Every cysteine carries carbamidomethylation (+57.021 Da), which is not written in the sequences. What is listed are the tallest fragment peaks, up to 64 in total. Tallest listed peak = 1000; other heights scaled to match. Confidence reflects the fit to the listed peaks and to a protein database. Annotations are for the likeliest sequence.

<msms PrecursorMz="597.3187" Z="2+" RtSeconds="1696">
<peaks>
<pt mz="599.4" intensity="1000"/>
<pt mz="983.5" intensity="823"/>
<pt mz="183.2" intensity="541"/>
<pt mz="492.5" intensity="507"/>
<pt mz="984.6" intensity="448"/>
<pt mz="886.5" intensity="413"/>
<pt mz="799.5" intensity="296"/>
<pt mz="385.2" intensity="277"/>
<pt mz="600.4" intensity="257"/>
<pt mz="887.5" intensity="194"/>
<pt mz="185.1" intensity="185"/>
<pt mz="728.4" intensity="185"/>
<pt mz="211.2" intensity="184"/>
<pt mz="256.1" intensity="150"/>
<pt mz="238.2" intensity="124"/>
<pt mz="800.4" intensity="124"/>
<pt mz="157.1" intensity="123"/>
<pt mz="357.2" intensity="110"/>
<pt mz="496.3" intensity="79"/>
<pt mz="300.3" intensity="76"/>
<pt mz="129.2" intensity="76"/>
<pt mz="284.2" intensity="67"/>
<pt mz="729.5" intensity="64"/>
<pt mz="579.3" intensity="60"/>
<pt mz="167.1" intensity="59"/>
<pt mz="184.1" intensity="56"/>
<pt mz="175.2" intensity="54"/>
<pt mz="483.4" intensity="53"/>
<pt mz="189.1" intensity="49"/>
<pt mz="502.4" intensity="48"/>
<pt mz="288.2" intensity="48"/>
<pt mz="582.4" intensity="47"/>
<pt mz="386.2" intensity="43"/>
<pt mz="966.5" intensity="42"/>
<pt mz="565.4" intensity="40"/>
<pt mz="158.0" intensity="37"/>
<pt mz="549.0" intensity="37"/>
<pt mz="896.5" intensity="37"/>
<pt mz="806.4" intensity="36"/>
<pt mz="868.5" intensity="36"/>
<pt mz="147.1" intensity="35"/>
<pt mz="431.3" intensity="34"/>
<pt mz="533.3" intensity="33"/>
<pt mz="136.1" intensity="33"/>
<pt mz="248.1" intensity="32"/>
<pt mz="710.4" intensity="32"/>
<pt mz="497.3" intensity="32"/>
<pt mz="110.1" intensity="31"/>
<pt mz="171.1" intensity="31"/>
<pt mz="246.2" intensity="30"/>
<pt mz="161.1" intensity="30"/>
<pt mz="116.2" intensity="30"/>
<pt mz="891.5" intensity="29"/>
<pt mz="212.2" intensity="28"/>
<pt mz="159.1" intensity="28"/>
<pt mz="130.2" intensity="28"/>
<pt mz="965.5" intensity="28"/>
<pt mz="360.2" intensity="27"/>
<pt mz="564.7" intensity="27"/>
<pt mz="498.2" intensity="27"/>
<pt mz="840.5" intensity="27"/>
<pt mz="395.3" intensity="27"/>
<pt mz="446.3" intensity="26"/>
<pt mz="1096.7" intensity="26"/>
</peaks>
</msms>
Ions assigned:
y(1)-H2O: 157.1
y(1): 175.2
a(2): 183.2
b(2): 211.2
y(2): 246.2
y(6)²⁺: 300.3
y(3): 360.2
b(4): 395.3
y(4): 431.3
y(10)²⁺: 492.5
y(5): 502.4
y(6)-NH3: 582.4
y(6): 599.4
y(6)+i: 600.4
y(7)-H2O: 710.4
y(7): 728.4
y(7)+i: 729.5
y(8): 799.5
y(8)+i: 800.4
y(9)-H2O: 868.5
y(9): 886.5
y(9)+i: 887.5
y(10)-H2O: 965.5
y(10)-NH3: 966.5
y(10): 983.5
y(10)+i: 984.6
y(11): 1096.7
Sequence: PLPSAEPAANAR
Posterior probability: 0.99
Molecular formula: C51H84N16O17
Calculated mass: 1192.6200 Da
Backbone bonds with an ion: 11 of 11
From protein: Uncharacterized protein (Tb04.1H19.1160, Q584C9)
Position in protein: 381-392
Taxon: Trypanosoma brucei
Observed mass: 1192.623 Da
Stretches of unproven order: none

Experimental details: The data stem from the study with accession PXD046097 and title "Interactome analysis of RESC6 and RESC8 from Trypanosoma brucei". Derived from Trypanosoma brucei. Sample conditions: strain: procyclic form 29-13; material: mitochondrial extract; extract: streptavidin pulldown of biotinylated proteins; genotype: RESC6-TurboID, RESC14 RNAi. Protein digestion was performed with trypsin. Fragmentation was carried out by HCD, with Orbitrap Fusion Lumos as the instrument. Fragment masses are of low resolution, good to about 0.5 m/z.